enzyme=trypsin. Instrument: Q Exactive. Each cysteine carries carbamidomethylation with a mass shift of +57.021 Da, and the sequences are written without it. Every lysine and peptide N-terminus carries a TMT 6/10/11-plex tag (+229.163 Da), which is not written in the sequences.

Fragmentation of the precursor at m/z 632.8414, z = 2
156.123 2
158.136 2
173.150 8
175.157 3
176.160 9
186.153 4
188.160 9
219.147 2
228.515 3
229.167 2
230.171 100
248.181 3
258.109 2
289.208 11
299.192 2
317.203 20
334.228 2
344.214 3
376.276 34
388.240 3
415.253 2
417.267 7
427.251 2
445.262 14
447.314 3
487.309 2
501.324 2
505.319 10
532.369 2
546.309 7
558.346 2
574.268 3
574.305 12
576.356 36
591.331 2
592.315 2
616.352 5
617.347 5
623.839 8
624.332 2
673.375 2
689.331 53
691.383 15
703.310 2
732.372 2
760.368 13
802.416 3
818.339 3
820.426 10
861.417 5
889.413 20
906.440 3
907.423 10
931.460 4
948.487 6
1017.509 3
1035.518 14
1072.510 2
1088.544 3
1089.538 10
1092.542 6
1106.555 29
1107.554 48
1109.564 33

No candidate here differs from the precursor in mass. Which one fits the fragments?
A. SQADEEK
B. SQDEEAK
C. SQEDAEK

Selected: C, SQEDAEK. b and y ions matched: 8 for A, 9 for B and 12 for C.

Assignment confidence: 99%
Matched peaks:
| m/z | ion |
|---|---|
| 230.171 | cleaved tag |
| 258.109 | internal QE |
| 289.208 | a1 |
| 317.203 | b1 |
| 376.276 | y1 |
| 417.267 | a2 |
| 427.251 | b2-18 |
| 445.262 | b2 |
| 487.309 | y2-18 |
| 505.319 | y2 |
| 546.309 | a3 |
| 558.346 | y3-18 |
| 574.305 | b3 |
| 576.356 | y3 |
| 623.839 | p-18^2 |
| 624.332 | p-17^2 |
| 673.375 | y4-18 |
| 689.331 | b4 |
| 691.383 | y4 |
| 732.372 | a5 |
| 760.368 | b5 |
| 802.416 | y5-18 |
| 820.426 | y5 |
| 861.417 | a6 |
| 889.413 | b6 |
| 931.460 | y6-17 |
| 948.487 | y6 |